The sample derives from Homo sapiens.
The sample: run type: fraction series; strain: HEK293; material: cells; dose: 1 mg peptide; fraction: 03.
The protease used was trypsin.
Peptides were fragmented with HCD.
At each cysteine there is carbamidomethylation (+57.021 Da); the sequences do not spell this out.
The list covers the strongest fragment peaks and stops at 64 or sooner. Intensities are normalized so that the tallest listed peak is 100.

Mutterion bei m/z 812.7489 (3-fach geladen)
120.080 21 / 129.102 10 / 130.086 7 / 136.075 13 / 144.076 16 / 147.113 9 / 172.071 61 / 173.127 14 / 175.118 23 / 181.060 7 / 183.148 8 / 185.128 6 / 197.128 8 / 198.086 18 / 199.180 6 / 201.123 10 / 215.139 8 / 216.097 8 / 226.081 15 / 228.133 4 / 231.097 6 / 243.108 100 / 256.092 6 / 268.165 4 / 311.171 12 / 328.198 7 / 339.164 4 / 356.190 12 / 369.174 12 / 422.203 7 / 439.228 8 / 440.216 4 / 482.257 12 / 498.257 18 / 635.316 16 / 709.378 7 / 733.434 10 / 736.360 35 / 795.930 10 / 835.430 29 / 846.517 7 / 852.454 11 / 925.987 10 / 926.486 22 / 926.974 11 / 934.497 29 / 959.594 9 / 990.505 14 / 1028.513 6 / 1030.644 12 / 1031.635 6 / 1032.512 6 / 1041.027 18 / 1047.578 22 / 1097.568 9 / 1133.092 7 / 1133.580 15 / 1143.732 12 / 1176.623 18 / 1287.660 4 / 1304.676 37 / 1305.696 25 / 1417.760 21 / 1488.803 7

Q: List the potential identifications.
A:
1. (+43.01)-QALTEFNTAIQEIVVTHWHR (99%)

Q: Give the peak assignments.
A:
F immonium	120.080
a1	144.076
b1	172.071
VT-CO internal	173.127
y1	175.118
AL internal	185.128
LT-H2O internal	197.128
NT-H2O internal	198.086
VT internal	201.123
LT internal	215.139
NT internal	216.097
b2-NH3	226.081
TE internal	231.097
b2	243.108
a3	328.198
b3-NH3	339.164
b3	356.190
b4-H2O	439.228
b4-NH3	440.216
y3	498.257
y4	635.316
y5	736.360
y6	835.430
y14++	852.454
y15++	925.987
y15++ iso1	926.486
y7	934.497
y16++	990.505
y17-NH3++	1032.512
y17++	1041.027
y8	1047.578
y18++	1097.568
y19++	1133.092
y9	1176.623
y10-NH3	1287.660
y10	1304.676
y11	1417.760
y12	1488.803

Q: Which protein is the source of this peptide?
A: Endoribonuclease LACTB2 (LACTB2, Q53H82), residues 61 to 80.

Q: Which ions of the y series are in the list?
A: y1, y3, y4, y5, y6, y7, y8, y9, y10, y11, y12, y14, y15, y16, y17, y18 and y19.

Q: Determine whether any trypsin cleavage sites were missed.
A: Missed cleavages: none.

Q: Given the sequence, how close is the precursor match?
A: The calculated m/z is 812.7521, so the error is -4.0 ppm.